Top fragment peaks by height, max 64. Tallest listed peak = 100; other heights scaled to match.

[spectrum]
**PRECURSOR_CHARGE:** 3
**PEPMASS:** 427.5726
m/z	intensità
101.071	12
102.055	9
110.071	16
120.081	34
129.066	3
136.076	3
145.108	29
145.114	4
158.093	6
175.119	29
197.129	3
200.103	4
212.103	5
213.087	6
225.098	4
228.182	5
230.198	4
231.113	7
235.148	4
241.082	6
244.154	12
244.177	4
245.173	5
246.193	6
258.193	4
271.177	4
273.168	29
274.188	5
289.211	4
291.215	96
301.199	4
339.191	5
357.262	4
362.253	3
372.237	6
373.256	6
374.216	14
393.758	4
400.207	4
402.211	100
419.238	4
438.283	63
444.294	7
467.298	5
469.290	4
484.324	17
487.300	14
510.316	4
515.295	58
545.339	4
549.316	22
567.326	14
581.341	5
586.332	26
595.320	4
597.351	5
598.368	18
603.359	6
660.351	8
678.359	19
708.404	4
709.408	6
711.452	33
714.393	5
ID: [+144.1021]-QEIAQEFK[+144.1021]
Conf.: 99%
Intensity explained: 65%
Cleavages seen: 7 of 7
Source protein: Annexin A5 (Anxa5, P48036)
Location: 49-56
Peak identities:
- y1, 291.215
- y2, 438.283
- y3, 567.326
- b1, 273.168
- b2, 402.211
- b3, 515.295
- b4, 586.332
- b5, 714.393
- y1-NH3, 274.188
- y3-H2O, 549.316
- y4-NH3, 678.359
- y4-H2O++, 339.191
- a1, 245.173
- a2, 374.216
- a3, 487.300
- internal AQ, 200.103
- immonium Q, 101.071
- immonium E, 102.055
- immonium F, 120.081
- intact tag, 145.108

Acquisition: In terms of species, the sample is from Mus musculus. Recorded for this sample: material: sperm; itraq mix: Cmtm4 knockout and wild type. The proteins were cleaved with trypsin. The experiment used Q Exactive as its mass spectrometer.